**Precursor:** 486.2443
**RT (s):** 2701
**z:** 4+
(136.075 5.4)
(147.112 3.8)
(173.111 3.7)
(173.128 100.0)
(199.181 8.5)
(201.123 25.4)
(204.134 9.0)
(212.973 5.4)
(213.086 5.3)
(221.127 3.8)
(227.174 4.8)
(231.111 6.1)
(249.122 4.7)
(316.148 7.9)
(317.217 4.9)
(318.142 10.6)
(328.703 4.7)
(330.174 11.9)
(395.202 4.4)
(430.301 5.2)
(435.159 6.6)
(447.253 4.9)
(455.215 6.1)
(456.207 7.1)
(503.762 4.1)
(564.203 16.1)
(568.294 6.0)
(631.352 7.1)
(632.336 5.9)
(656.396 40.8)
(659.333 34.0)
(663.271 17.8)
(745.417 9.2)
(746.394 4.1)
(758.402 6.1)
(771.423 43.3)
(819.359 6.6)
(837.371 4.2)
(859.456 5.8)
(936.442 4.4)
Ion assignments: 147.112 is y1, 204.134 is y2, 447.253 is y4, 659.333 is y6, 330.174 is y6^2+, 758.402 is y7, 859.456 is y8, 503.762 is y9^2+, 837.371 is b8, 936.442 is b9, 435.159 is b4-18, 564.203 is b5-18, 663.271 is b6-18, 819.359 is b8-18, 456.207 is int. PDKD
Interpretation: EEGHEVVGVFTVPDKDGK, probability 99%
PTMs: none; Elemental formula: C85H132N22O30; Intensity explained: 30%; Cleavages seen: 8 of 17; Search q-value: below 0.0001; Source protein: 10-formyltetrahydrofolate dehydrogenase (ALDH1L1, E1BMG9); Position in protein: 21-38; Species: Bos taurus; Order not fixed by the main ion series: E1-G8, P13-D14, K15-D16
Probably co-isolated: SIDPELLGK [z=2] - 201.123 is b2, 316.148 is b3, 317.217 is y3, 430.301 is y4, 656.396 is y6, 771.423 is y7

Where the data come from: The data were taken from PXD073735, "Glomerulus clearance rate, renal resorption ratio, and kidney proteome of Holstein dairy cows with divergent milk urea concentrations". Species of origin: Bos taurus. Experimental condition: strain: German Holstein; material: kidney cortex and medulla; medium: total mixed ration, 15% crude protein. For digestion, trypsin was used. The peptides were measured on Q Exactive HF.